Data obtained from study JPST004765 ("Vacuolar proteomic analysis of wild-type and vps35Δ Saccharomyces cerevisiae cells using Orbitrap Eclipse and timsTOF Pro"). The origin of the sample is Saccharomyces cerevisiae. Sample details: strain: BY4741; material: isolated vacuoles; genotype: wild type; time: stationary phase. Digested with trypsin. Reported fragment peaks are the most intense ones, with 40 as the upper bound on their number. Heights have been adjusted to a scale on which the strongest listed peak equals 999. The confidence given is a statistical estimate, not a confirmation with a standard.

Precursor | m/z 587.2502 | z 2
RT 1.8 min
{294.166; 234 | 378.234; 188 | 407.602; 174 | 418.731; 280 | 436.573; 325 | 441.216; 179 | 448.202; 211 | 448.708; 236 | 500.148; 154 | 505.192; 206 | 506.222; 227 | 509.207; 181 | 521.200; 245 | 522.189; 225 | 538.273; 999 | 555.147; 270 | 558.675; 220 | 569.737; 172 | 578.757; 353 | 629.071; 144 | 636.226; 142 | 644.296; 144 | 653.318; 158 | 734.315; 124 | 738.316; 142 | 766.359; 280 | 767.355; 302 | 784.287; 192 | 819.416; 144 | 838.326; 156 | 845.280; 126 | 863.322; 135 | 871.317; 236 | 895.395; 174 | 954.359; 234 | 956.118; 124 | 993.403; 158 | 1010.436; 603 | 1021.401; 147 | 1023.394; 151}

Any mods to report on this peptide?
No, nothing to report.

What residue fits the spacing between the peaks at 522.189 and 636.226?
The difference is 114.037, which corresponds to asparagine (N), residue mass 114.043.

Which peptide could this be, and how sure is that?
YDENNPEHR (prob. 99%)

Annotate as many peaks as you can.
m/z 538.273: y_4
m/z 1010.436: y_8
m/z 766.359: y_6
m/z 448.708: y_7(2+) iso1
m/z 294.166: y_2-H2O
m/z 522.189: b_4
m/z 448.202: y_7(2+)
m/z 441.216: y_3
m/z 895.395: y_7
m/z 993.403: y_8-NH3
m/z 636.226: b_5
m/z 845.280: b_7-NH3